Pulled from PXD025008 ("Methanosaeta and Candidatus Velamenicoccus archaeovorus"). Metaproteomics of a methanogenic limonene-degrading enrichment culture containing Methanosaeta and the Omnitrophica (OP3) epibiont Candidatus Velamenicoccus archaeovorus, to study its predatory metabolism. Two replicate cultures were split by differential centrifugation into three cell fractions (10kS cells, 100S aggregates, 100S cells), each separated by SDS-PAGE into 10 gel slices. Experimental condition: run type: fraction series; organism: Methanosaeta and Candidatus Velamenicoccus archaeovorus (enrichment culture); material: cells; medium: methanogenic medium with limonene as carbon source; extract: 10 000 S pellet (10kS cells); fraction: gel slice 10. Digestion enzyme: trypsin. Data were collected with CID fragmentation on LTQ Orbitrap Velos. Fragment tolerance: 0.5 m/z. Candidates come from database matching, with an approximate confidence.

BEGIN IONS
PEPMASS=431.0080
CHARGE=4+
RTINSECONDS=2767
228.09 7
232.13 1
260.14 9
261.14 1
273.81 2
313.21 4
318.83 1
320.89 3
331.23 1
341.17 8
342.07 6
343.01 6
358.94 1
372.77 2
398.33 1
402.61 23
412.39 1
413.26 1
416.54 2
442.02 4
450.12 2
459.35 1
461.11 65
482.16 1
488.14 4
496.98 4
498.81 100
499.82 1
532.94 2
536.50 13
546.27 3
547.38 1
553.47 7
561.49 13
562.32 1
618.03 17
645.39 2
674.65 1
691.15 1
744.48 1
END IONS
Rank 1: GGIIGGHLFVAKPVDIK
Chance of being right: 90%
PTMs: none | Formula: C81H133N21O20 | Theoretical neutral mass: 1720.0036 Da | Error: -0.4 ppm | Backbone bonds with an ion: 5 of 16
Peak identities: 498.81 = y(14)^3, 461.11 = y(13)^3, 536.50 = y(15)^3, 260.14 = y(2), 341.17 = b(4), 228.09 = b(3), 442.02 = y(12)^3, 313.21 = a(4)